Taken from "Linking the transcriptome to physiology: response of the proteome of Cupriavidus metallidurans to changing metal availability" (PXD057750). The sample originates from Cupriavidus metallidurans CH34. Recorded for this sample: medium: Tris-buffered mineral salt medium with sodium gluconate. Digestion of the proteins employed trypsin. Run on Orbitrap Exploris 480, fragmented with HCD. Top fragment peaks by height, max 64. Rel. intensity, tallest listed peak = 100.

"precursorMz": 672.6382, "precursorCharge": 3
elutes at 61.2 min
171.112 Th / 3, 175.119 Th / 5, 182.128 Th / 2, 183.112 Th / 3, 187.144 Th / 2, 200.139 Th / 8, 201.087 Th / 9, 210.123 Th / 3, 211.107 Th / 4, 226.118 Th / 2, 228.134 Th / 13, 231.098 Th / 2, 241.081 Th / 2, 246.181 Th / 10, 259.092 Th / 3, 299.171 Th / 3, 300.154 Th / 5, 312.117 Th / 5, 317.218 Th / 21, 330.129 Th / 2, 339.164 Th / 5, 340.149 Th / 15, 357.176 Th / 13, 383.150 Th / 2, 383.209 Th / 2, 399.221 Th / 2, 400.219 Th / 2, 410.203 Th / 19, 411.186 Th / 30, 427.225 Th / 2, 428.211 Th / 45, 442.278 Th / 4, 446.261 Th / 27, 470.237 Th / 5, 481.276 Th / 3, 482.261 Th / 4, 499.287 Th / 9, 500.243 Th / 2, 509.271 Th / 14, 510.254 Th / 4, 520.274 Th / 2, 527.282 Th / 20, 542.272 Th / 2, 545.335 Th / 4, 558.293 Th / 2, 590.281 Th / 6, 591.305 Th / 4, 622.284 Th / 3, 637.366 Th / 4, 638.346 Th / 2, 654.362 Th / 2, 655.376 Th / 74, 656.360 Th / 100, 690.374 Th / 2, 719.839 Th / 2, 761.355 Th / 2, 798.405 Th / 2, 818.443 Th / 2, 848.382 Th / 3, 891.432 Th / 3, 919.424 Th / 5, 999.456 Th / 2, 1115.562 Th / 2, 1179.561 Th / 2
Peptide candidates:
1. EEAALAGMPM(ox)HTGM(ox)DGLPR, 85%
2. EEAALAGM(ox)PMHTGM(ox)DGLPR, 5%
The peaks do not settle the modification site.
PTMs: oxidation on M10 and oxidation on M14; Calculated mass: 2014.8911 Da; Precursor error: +0.8 ppm; Intensity explained: 7%; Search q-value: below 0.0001; Protein match: Pseudouridine synthase (Rmet_2034, Q1LLR3); Residues: 499-517; Precursor neutral mass: 2014.893 Da
Identified fragments for the first candidate:
y11-CH4SO 2+ 590.281
b3-H2O 312.117
y1 175.119
y4 442.278
y11 2+ 622.284
b2 259.092
a2 231.098
b2-H2O 241.081
b3 330.129
y7 761.355
y9 2+ 500.243
y8-CH4SO 798.405
y11-CH4SO 1179.561
b4-H2O 383.150
y9 999.456